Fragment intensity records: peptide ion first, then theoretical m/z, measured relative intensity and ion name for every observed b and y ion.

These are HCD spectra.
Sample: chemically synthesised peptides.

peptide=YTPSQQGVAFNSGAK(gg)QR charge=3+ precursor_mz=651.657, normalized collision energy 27
175.119 ... 4 "y1"
265.118 ... 20 "b2"
273.161 ... 2 "y3 2+"
303.178 ... 6 "y2"
337.191 ... 4 "y5 2+"
380.707 ... 7 "y6 2+"
437.728 ... 8 "y7 2+"
511.262 ... 6 "y8 2+"
545.315 ... 9 "y3"
546.781 ... 6 "y9 2+"
616.353 ... 8 "y4"
624.826 ... 4 "y11 2+"
673.374 ... 22 "y5"
688.855 ... 4 "y12 2+"
752.884 ... 5 "y13 2+"
760.406 ... 29 "y6"
762.342 ... 3 "b7"
796.400 ... 7 "y14 2+"
844.927 ... 100 "y15 2+"
861.410 ... 3 "b8"
874.449 ... 22 "y7"
895.451 ... 3 "y16 2+"
932.447 ... 3 "b9"
1021.517 ... 13 "y8"
1092.554 ... 16 "y9"
1248.644 ... 5 "y11"
1376.703 ... 3 "y12"

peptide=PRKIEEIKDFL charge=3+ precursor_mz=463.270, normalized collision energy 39
132.102 ... 86 "y1"
191.632 ... 13 "b3 2+"
248.174 ... 26 "b4 2+"
254.161 ... 86 "b2"
279.170 ... 16 "y2"
312.695 ... 12 "b5 2+"
377.216 ... 31 "b6 2+"
382.256 ... 92 "b3"
433.758 ... 13 "b7 2+"
495.340 ... 21 "b4"
497.806 ... 13 "b8 2+"
522.292 ... 27 "y4"
555.319 ... 36 "b9 2+"
624.383 ... 35 "b5"
628.854 ... 3 "b10 2+"
635.376 ... 5 "y5"
753.425 ... 100 "b6"
866.509 ... 29 "b7"
994.604 ... 5 "b8"
1109.631 ... 4 "b9"

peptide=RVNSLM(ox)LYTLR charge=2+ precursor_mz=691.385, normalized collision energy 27
175.119 ... 100 "y1"
288.203 ... 7 "y2"
359.189 ... 4 "b6 2+"
457.252 ... 5 "b4"
547.787 ... 17 "b9 2+"
570.336 ... 6 "b5"
717.371 ... 14 "b6"
830.455 ... 26 "b7"
993.519 ... 23 "b8"
1094.566 ... 19 "b9"
1126.593 ... 6 "y9"
1207.650 ... 39 "b10"
1225.661 ... 21 "y10"